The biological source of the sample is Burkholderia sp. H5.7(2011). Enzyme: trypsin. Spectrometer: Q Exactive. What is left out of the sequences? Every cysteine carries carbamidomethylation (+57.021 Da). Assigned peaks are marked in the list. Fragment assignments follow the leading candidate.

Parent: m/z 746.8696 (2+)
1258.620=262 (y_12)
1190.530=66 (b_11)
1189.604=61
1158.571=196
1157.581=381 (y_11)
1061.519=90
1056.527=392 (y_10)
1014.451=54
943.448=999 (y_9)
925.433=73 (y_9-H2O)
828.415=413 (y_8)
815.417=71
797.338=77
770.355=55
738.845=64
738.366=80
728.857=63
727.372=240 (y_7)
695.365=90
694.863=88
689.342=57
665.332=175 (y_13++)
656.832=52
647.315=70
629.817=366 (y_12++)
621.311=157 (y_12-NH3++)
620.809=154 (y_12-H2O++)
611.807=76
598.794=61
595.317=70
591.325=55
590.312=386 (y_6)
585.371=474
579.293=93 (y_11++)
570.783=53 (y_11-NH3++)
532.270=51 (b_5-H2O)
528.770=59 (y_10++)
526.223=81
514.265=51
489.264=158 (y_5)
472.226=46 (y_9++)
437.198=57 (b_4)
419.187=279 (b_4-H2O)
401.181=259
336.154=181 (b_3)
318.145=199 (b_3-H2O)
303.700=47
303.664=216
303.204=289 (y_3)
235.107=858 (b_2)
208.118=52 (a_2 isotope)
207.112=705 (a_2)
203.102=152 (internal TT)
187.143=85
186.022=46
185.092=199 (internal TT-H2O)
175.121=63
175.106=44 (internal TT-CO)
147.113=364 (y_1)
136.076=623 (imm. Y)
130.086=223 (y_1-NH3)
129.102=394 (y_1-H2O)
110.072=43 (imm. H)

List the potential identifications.
YATTIDTHTADGVK
Probability correct: 99%
Other candidates: none in contention